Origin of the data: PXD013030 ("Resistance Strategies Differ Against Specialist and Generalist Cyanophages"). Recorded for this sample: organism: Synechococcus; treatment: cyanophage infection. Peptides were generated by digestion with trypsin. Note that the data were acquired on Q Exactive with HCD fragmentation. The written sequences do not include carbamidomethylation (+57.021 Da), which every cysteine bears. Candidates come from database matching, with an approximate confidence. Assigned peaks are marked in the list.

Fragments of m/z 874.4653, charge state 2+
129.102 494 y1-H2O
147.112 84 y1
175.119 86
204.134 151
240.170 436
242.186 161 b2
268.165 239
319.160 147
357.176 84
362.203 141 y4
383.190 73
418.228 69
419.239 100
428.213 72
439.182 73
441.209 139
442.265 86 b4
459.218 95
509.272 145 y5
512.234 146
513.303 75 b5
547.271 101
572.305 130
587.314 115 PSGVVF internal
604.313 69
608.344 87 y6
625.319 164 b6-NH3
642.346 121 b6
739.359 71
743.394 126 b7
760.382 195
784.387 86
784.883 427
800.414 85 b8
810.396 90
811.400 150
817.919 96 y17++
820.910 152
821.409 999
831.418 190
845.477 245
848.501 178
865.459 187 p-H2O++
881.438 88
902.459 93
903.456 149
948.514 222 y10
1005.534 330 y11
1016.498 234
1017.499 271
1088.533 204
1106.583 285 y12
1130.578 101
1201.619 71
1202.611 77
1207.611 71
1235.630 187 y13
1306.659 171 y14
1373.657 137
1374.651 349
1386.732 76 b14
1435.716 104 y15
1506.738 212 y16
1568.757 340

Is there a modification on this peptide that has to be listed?
No, nothing to report.

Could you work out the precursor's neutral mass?
With 1.00728 as the proton mass, (m/z − 1.00728) × 2 = 1746.916 Da.

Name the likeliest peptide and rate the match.
LKAEAETGPSGVVFGGTK
Confidence: 99%
Not ruled out: nothing close